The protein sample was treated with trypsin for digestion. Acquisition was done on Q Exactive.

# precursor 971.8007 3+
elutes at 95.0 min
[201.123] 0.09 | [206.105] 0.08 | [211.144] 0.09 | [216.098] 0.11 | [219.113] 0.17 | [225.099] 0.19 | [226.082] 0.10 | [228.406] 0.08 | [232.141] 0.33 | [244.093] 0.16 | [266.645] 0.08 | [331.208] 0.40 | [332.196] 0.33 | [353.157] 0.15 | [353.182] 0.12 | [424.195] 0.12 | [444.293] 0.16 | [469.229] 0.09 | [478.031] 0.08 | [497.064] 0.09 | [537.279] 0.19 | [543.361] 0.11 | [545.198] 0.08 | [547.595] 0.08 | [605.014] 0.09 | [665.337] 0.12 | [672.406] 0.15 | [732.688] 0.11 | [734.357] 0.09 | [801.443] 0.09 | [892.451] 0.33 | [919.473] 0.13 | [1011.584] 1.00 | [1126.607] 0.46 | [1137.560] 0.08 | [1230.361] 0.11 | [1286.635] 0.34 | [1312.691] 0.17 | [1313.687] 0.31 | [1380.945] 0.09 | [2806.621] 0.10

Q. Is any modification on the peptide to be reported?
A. Yes. Present: carbamidomethylation on C10.

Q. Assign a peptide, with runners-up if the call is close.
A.
* SHQALQSPVC(+57.02)SYNEWDPLEEVIVGR - 99%

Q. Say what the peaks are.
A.
m/z 211.144: internal PL
m/z 216.098: internal QS
m/z 225.099: b2
m/z 226.082: internal NE-H2O
m/z 232.141: y2
m/z 244.093: internal NE
m/z 331.208: y3
m/z 353.157: b3
m/z 424.195: b4
m/z 444.293: y4
m/z 469.229: internal PLEE
m/z 537.279: b5
m/z 543.361: y5
m/z 545.198: internal NEWD
m/z 665.337: b6
m/z 672.406: y6
m/z 734.357: b7-H2O
m/z 801.443: y7
m/z 1011.584: y9
m/z 1126.607: y10
m/z 1312.691: y11

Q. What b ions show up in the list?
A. b2, b3, b4, b5 and b6.